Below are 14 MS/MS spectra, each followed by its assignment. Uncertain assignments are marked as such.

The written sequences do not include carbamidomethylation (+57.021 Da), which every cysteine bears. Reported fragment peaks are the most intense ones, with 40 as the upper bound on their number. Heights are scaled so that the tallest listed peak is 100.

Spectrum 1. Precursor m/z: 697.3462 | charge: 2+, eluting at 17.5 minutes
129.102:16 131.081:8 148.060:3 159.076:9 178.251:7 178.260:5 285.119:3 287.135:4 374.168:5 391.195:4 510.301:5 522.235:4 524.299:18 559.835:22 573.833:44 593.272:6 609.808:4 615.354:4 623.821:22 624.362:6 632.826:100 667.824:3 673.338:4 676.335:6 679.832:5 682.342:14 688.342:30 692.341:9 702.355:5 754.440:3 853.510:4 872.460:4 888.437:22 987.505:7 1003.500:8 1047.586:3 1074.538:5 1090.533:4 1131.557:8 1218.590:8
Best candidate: SASGSVGRVAMSRE, firm
Formula: C54H96N20O21S
Mass error: -0.1 ppm
Residues whose order the peaks leave open: S1-A2, S3-R8
Fragment annotation: 148.06 (y1), 391.20 (y3), 522.24 (y4), 593.27 (y5), 692.34 (y6), 159.08 (b2), 702.36 (b8), 872.46 (b10), 1003.50 (b11), 1090.53 (b12), 623.82 (b13(2+)), 287.14 (y2-NH3), 374.17 (y3-NH3), 888.44 (y8-NH3), 987.51 (y9-NH3), 1074.54 (y10-NH3), 1131.56 (y11-NH3), 1218.59 (y12-NH3), 285.12 (b4-H2O), 131.08 (a2), 688.34 (precursor-H2O(2+))

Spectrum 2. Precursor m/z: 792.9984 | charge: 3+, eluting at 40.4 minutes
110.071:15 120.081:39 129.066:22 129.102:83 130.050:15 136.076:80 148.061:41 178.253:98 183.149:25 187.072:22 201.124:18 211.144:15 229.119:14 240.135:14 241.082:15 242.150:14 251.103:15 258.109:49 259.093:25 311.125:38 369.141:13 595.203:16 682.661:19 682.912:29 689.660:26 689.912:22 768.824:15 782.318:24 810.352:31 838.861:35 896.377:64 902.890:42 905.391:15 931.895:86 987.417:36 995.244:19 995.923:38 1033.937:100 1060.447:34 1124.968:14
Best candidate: no peptide assigned

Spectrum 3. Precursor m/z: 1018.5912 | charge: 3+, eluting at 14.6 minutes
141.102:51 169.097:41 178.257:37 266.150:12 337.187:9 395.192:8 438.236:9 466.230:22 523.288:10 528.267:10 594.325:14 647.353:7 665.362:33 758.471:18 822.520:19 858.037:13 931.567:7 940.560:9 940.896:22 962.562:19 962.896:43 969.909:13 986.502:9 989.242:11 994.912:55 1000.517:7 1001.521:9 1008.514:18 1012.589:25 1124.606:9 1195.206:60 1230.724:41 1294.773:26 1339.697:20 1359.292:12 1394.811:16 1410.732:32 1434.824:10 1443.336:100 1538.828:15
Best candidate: APPAEKAPVKKKAAKKAGGTPRKASGPPVSE, good
Formula: C135H233N41O39
Mass error: +0.3 ppm
Residues whose order the peaks leave open: P8-K15, G18-T20, P21-G26, P27-E31
Fragment annotation: 528.27 (y5), 1124.61 (y11), 1339.70 (y14), 1410.73 (y15), 1538.83 (y16), 1195.21 (y24(2+)), 1230.72 (y25(2+)), 1294.77 (y26(2+)), 1359.29 (y27(2+)), 1394.81 (y28(2+)), 1443.34 (y29(2+)), 962.56 (y29(3+)), 994.91 (y30(3+)), 169.10 (b2), 266.15 (b3), 337.19 (b4), 466.23 (b5), 594.33 (b6), 665.36 (b7), 758.47 (b15(2+)), 822.52 (b16(2+)), 858.04 (b17(2+)), 1434.82 (y29-NH3(2+)), 647.35 (b7-H2O), 141.10 (a2), 438.24 (a5), 1012.59 (precursor-H2O(3+)), 395.19 (int. PPAE), 523.29 (int. PPAEK), 962.90 (y29(3+) iso1)

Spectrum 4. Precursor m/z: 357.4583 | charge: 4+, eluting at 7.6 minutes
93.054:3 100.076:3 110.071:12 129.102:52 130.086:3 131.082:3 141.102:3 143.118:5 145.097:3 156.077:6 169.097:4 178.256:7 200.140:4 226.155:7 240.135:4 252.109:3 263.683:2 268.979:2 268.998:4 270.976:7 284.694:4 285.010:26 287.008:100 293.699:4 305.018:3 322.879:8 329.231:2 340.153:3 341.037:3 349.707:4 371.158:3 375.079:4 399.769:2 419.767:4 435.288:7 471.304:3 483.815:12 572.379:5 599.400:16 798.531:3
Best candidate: NSTSAPAAKPKRAK, good
Formula: C60H107N21O19
Mass error: -0.8 ppm
Residues whose order the peaks leave open: N1-A5, A8-K9, P10-K14
Fragment annotation: 599.40 (y5), 798.53 (y7), 399.77 (y7(2+)), 435.29 (y8(2+)), 483.82 (y9(2+)), 322.88 (y9(3+)), 129.10 (y1-H2O), 130.09 (y1-NH3), 200.14 (y2-H2O)

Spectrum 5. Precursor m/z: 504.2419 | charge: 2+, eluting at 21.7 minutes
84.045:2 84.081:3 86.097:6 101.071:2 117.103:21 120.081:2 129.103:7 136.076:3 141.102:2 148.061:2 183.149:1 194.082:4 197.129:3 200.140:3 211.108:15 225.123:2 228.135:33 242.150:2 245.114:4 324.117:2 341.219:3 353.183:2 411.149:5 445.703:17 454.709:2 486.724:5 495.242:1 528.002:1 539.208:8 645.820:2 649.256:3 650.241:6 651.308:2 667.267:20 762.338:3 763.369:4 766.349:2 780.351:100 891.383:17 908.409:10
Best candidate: unassigned

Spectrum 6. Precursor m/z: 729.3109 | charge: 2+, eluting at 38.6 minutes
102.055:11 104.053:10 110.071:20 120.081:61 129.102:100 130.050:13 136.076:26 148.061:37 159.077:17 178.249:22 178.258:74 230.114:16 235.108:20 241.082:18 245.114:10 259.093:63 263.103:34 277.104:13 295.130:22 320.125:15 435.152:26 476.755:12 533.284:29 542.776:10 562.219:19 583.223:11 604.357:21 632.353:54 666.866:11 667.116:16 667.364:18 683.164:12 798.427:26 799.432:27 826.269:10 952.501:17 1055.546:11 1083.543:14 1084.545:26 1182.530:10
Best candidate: TGAFRVPS[+79.9663]PGMEE, firm
Formula: C59H93N16O23PS
Mass error: +1.0 ppm
Residues whose order the peaks leave open: T1-G2, F4-R5, P7-S8, P9-M11
Fragment annotation: 148.06 (y1), 277.10 (y2), 562.22 (y5), 826.27 (y7), 159.08 (b2), 230.11 (b3), 533.28 (b5), 632.35 (b6), 130.05 (y1-H2O), 259.09 (y2-H2O), 798.43 (b8-H3PO4), 952.50 (b10-H3PO4), 476.76 (b10-H3PO4(2+)), 1083.54 (b11-H3PO4), 604.36 (a6), 102.06 (immonium E), 104.05 (immonium M), 120.08 (immonium F), 799.43 (b8-H3PO4 iso1)

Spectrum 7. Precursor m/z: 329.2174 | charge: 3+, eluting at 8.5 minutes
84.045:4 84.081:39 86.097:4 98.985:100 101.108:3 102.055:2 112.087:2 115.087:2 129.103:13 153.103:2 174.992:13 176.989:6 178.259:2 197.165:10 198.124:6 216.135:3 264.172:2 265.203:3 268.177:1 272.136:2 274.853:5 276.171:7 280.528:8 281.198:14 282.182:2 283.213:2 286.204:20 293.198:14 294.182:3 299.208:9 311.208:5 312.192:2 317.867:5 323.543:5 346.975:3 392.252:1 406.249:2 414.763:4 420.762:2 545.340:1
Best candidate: KRRKIRE, tentative
Fragment annotation: 545.34 (y4), 264.17 (y4-H2O(2+)), 420.76 (y6-NH3(2+)), 268.18 (b2-NH3), 101.11 (a1), 323.54 (precursor-NH3(3+)), 84.05 (immonium E-H2O), 84.08 (immonium K-NH3), 86.10 (immonium L/I), 102.06 (immonium E), 112.09 (immonium R-NH3)

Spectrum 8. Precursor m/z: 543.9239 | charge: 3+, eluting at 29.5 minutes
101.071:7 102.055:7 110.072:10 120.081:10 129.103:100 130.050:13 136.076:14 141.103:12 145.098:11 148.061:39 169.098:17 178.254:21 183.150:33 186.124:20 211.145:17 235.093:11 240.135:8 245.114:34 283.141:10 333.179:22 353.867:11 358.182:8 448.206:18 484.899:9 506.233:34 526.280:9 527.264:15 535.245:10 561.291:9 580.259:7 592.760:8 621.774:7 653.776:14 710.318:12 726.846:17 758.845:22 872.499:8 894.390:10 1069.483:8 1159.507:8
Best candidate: KSEISENTDASGKIE, carrying a sodium ion in place of a proton (+21.982 Da) at an undetermined site, tentative
Fragment annotation: 148.06 (y1), 592.76 (b11(2+)), 130.05 (y1-H2O), 894.39 (b8-NH3), 102.06 (immonium E)

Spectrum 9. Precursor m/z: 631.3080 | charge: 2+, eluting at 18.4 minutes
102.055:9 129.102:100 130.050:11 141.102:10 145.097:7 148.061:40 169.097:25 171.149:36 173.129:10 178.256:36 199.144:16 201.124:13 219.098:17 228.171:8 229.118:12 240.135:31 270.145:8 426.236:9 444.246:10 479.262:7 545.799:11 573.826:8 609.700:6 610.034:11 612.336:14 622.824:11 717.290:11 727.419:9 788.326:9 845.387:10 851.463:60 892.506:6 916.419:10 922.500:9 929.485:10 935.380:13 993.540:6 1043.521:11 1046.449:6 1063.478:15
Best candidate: VVKPATMSN[+0.9840]NAE, fair; VVKPATMSNN[+0.9840]AE, speculative
The peaks do not settle the modification site.
Fragment annotation (top candidate): 148.06 (y1), 219.10 (y2), 935.38 (y9), 1063.48 (y10), 199.14 (b2), 727.42 (b7), 929.49 (b9), 1043.52 (b10), 130.05 (y1-H2O), 1046.45 (y10-NH3), 171.15 (a2), 270.15 (int. PAT), 102.06 (immonium E)

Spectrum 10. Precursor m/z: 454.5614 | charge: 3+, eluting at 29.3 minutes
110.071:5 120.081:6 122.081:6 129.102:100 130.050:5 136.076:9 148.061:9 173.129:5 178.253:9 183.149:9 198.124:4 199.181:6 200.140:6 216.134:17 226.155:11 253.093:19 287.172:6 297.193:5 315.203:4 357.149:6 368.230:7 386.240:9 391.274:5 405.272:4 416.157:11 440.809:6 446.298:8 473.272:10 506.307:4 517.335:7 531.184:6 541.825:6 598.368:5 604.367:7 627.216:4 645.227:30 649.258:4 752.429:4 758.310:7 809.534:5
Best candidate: DHYN[+0.9840]NLSASKVL, good; DHYNN[+0.9840]LSASKVL, speculative
The peaks do not settle the modification site.
Formula: C59H92N16O21
Mass error: +0.1 ppm
Residues whose order the peaks leave open: D1-H2, S9-L12
Fragment annotation (top candidate): 446.30 (y4), 517.34 (y5), 604.37 (y6), 253.09 (b2), 416.16 (b3), 531.18 (b4), 645.23 (b5), 758.31 (b6), 627.22 (b5-H2O), 287.17 (int. ASK), 297.19 (int. SKV-H2O), 315.20 (int. SKV), 386.24 (int. ASKV), 110.07 (immonium H), 136.08 (immonium Y)

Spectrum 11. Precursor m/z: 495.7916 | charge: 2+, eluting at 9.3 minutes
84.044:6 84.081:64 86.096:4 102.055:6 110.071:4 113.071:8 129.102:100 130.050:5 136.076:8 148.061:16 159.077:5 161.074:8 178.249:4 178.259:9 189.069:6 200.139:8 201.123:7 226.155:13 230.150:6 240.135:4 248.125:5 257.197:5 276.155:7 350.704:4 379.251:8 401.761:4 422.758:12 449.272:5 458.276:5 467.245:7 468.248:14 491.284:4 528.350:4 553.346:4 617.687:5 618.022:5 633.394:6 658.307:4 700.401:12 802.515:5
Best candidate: GMAKKVTKAG, tentative
Fragment annotation: 802.52 (y8), 401.76 (y8(2+)), 189.07 (b2), 422.76 (b8(2+)), 458.28 (b9(2+)), 449.27 (b9-H2O(2+)), 161.07 (a2), 84.08 (immonium K-NH3)

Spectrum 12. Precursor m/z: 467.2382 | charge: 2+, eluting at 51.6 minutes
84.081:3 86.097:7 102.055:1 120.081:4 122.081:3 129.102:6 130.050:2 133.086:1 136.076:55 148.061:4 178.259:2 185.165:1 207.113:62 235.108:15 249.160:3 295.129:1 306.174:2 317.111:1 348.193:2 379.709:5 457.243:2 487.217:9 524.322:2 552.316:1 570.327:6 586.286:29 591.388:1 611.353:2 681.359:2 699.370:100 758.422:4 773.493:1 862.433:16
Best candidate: AYLVGLFE with a sodium ion in place of a proton (+21.982 Da) (unlocalised), good
Fragment annotation: 317.11 (y2), 487.22 (y4), 586.29 (y5), 699.37 (y6), 862.43 (y7), 235.11 (b2), 348.19 (b3), 681.36 (y6-H2O), 207.11 (a2), 86.10 (immonium L/I), 120.08 (immonium F), 136.08 (immonium Y)

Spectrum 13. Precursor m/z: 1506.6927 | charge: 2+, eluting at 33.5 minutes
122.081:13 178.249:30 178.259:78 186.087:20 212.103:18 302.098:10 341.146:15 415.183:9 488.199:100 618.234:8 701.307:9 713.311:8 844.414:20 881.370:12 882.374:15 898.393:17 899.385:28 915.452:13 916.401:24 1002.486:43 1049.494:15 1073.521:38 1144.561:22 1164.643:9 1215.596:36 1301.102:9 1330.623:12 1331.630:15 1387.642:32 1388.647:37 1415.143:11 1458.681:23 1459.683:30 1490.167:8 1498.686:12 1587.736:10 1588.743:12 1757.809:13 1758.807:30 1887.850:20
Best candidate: GQLN[+0.9840]GETNTPIEGNQAGDAAASARSLPNEE, good
Formula: C121H194N38O52
Mass error: +0.1 ppm
Residues whose order the peaks leave open: G1-Q2, L3-T7, N8-T9, P10-E12, G13-Q15, R24-L26, P27-E30
Fragment annotation: 488.20 (y4), 844.41 (y7), 915.45 (y8), 1002.49 (y9), 1073.52 (y10), 1144.56 (y11), 1215.60 (y12), 1330.62 (y13), 1387.64 (y14), 1458.68 (y15), 1757.81 (y18), 186.09 (b2), 701.31 (b7), 916.40 (b9), 898.39 (b9-H2O), 212.10 (int. PN), 302.10 (int. N[+0.9840]GE), 341.15 (int. PNE), 415.18 (int. LN[+0.9840]GE), 1331.63 (y13 iso1), 1388.65 (y14 iso1), 1459.68 (y15 iso1)

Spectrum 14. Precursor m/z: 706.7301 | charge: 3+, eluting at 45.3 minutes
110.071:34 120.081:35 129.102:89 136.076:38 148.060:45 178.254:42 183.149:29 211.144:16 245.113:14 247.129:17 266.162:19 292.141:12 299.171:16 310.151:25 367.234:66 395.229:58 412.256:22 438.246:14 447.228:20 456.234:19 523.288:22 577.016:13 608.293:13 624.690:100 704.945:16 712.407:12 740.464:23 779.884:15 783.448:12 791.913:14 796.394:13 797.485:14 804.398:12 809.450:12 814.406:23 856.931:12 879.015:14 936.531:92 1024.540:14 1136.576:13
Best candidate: RNGLSLAALKKALAAGGYDVE at M+1, tentative
Fragment annotation: 148.06 (y1), 247.13 (y2), 712.41 (b7), 783.45 (b8), 136.08 (immonium Y)

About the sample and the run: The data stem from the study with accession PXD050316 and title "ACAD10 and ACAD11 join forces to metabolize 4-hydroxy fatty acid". The sample was taken from Homo sapiens. HA/SBP-tagged ACAD10 affinity-purified from HepG2 lysate with anti-HA or streptavidin beads; S-Trap digestion with trypsin/LysC; nano-LC reversed-phase C18 gradient; Orbitrap Fusion Lumos DDA with HCD, Orbitrap MS1/MS2; Proteome Discoverer Sequest search. Sample conditions: material: cell lysate affinity pull-down; extract: anti-HA pull-down. Note that the data were acquired on Orbitrap Fusion Lumos with HCD fragmentation.